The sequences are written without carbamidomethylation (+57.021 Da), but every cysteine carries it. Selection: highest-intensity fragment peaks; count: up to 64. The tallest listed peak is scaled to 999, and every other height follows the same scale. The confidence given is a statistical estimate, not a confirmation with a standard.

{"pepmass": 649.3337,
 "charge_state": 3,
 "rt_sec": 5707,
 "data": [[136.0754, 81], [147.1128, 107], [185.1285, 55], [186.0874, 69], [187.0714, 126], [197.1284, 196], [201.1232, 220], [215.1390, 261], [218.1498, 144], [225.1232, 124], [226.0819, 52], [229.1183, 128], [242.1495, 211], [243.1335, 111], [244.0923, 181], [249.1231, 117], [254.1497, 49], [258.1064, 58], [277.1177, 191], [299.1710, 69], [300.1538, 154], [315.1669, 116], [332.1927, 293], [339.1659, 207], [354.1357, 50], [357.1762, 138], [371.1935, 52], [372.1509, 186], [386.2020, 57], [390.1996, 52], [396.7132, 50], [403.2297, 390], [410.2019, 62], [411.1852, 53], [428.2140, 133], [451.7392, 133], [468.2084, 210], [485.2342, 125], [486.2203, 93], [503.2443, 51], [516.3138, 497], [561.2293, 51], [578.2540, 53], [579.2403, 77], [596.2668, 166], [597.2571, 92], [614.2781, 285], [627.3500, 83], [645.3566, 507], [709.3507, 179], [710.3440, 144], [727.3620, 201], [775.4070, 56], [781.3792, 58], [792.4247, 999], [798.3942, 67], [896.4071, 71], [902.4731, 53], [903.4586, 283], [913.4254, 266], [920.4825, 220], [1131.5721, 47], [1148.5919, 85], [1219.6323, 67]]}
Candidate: ELNEQIADLQFELANAK
Confidence: 99%
Runners-up: none found
Modifications: none | Elemental formula: C85H136N22O30 | Precursor error: -0.0 ppm | Share of listed intensity explained: 91% | Backbone bonds with an ion: 15 of 16 | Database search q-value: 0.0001 | Observed mass: 1944.979 Da | Residues the ladder does not order: E1-L2
What each peak is:
- 147.11: y1
- 218.15: y2
- 332.19: y3
- 403.23: y4
- 516.31: y5
- 645.36: y6
- 792.42: y7
- 396.71: y7(2+)
- 920.48: y8
- 1148.59: y10
- 1219.63: y11
- 243.13: b2
- 357.18: b3
- 486.22: b4
- 614.28: b5
- 727.36: b6
- 798.39: b7
- 913.43: b8
- 201.12: y2-NH3
- 315.17: y3-NH3
- 386.20: y4-NH3
- 627.35: y6-H2O
- 902.47: y8-H2O
- 903.46: y8-NH3
- 451.74: y8-H2O(2+)
- 1131.57: y10-NH3
- 225.12: b2-H2O
- 339.17: b3-H2O
- 468.21: b4-H2O
- 596.27: b5-H2O
- 597.26: b5-NH3
- 709.35: b6-H2O
- 781.38: b7-NH3
- 896.41: b8-NH3
- 215.14: a2
- 185.13: internal IA
- 186.09: internal AN
- 187.07: internal AD
- 226.08: internal NE-H2O
- 229.12: internal DL
- 242.15: internal QI
- 244.09: internal NE
- 249.12: internal FE-CO
- 258.11: internal EQ
- 277.12: internal FE
- 299.17: internal LAN
- 300.15: internal IAD
- 371.19: internal EQI
- 372.15: internal NEQ
- 390.20: internal FEL
- 428.21: internal QIAD
- 485.23: internal LNEQ

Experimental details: Species: Giardia lamblia ATCC 50803. The sample: material: trophozoite cells; medium: TYI-S-33; strain: WB-C6; genotype: parental, metronidazole sensitive. The proteins had been digested by trypsin. The spectra come from Q Exactive Plus, and fragmentation was by HCD.